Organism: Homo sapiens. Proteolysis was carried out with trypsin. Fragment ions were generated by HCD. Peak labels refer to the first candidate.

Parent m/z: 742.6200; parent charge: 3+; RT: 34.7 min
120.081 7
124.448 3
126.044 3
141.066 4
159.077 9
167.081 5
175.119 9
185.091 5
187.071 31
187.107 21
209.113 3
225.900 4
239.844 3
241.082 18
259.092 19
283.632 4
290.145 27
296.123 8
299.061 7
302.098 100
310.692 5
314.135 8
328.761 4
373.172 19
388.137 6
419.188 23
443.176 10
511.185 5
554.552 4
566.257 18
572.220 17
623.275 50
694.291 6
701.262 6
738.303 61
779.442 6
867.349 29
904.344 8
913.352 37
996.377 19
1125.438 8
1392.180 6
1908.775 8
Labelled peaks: y1 +R at 175.119, y2 +D at 290.145, y3 +E at 419.188, y4 +F at 566.257, y4^2 at 283.632, y5 +G at 623.275, y6 +N(+0.98) at 738.303, y7 +E at 867.349, y8 +E at 996.377, y9 +E at 1125.438, y15^2 at 913.352, b2 +GE at 187.071, b3 +D at 302.098, y15-H2O^2 at 904.344, a2 at 159.077, internal-PS-H2O at 167.081, internal-PS at 185.091, internal-EE-H2O at 241.082, internal-EE at 259.092, internal-PSE-H2O at 296.123, internal-PSE at 314.135, internal-EEE at 388.137, internal-PSEE at 443.176, internal-PSEEE at 572.220, internal-PSEEEE at 701.262, immonium F at 120.081
Suggested sequence: GEDVPSEEEEEEEN(+0.98)GFEDR (prob. 99%)
PTMs: deamidation on N14
Molecular formula: C89H128N22O45
Error: -1.0 ppm
Taxon: Homo sapiens